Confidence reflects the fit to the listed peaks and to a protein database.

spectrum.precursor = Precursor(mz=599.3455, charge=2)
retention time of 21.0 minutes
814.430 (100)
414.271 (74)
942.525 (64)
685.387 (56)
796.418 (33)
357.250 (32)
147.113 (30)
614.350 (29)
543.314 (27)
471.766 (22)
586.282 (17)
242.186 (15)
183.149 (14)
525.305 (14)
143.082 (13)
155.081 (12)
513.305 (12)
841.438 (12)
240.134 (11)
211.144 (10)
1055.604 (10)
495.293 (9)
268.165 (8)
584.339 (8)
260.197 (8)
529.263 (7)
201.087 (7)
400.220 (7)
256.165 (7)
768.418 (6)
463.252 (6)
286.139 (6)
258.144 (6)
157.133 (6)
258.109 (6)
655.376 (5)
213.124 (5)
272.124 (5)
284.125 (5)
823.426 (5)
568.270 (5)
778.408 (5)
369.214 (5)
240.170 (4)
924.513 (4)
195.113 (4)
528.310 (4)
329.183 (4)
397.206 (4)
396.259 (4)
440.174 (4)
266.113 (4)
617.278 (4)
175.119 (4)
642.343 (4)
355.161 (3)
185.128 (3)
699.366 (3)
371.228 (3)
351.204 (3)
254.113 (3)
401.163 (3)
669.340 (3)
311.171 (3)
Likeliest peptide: AAIKEAAEGPLK [very high]
Mods: none
Precursor error: -0.0 ppm
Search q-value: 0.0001
Source protein: Glyceraldehyde-3-phosphate dehydrogenase (MMYC01_202119, G0Z838)
Protein positions: 259-270
Neutral mass: 1196.676 Da
What each peak is: {"143.08": "b2", "147.11": "y1", "155.08": "int GP", "157.13": "int AI-CO", "183.15": "int PL-CO", "185.13": "int AI", "201.09": "int EA", "211.14": "int PL", "240.13": "int KE-H2O", "242.19": "y2-H2O", "254.11": "int EAA-H2O", "256.17": "b3", "258.11": "int AEG", "258.14": "int KE", "260.20": "y2", "266.11": "int EGP-H2O", "268.17": "int GPL", "272.12": "int EAA", "284.13": "int EGP", "311.17": "int KEA-H2O", "329.18": "int KEA", "355.16": "int AEGP", "357.25": "y3", "371.23": "int IKE", "396.26": "y4-H2O", "397.21": "int EGPL", "400.22": "int KEAA", "401.16": "int EAAE", "414.27": "y4", "463.25": "y9-NH3++", "471.77": "y9++", "495.29": "b5-H2O", "513.31": "b5", "525.31": "y5-H2O", "528.31": "y10++", "543.31": "y5", "584.34": "b6", "614.35": "y6", "655.38": "b7", "685.39": "y7", "796.42": "y8-H2O", "814.43": "y8", "823.43": "b9-H2O", "841.44": "b9", "924.51": "y9-H2O", "942.53": "y9", "1055.60": "y10"}

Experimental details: Sample: Madurella mycetomatis. Sample conditions: strain: MM55; material: mycelia; treatment: iron limitation; time: 7 days; medium: iron-deplete yeast nitrogen base with glucose and glutamine, pH 6.5; extract: SDS lysate, FASP tryptic digest. Enzymatic digestion was performed using trypsin. The measurements used Q Exactive as the mass spectrometer and HCD for fragmentation.